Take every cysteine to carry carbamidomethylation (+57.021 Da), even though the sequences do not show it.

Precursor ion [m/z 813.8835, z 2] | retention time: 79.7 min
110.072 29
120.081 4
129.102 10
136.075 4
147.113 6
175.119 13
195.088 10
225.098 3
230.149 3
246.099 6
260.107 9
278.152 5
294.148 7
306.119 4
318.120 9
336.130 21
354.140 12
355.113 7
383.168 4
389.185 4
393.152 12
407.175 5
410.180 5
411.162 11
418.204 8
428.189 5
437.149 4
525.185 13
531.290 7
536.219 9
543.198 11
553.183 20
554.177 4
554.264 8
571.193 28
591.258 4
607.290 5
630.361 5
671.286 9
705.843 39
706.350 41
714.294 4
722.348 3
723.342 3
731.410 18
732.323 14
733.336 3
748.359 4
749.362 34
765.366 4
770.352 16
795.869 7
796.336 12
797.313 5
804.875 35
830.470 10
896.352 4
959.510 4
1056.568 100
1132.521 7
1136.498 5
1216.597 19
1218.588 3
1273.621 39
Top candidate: ESHGCPEVTVINER 0.99
Mods: only the fixed ones
Calculated monoisotopic mass: 1625.7468 Da
Error: +3.5 ppm
Observed mass: 1625.752 Da
Order not fixed by the main ion series: N12-E13
Assignments: {"175.12": "y1", "418.20": "y3", "531.29": "y4", "630.36": "y5", "731.41": "y6", "830.47": "y7", "959.51": "y8", "1056.57": "y9", "1216.60": "y10", "1273.62": "y11", "705.84": "y12(2+)", "749.36": "y13(2+)", "354.14": "b3", "411.16": "b4", "571.19": "b5", "896.35": "b8", "336.13": "b3-H2O", "393.15": "b4-H2O", "553.18": "b5-H2O", "383.17": "a4", "543.20": "a5", "804.88": "p-H2O(2+)", "195.09": "internal HG", "225.10": "internal SH", "110.07": "immonium H", "706.35": "y12(2+) iso1"}

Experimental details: The sample analysed here came from Homo sapiens. Sample conditions: material: cell line; strain: KURAMOCHI. Protease used: trypsin. Precursor fragmentation: HCD.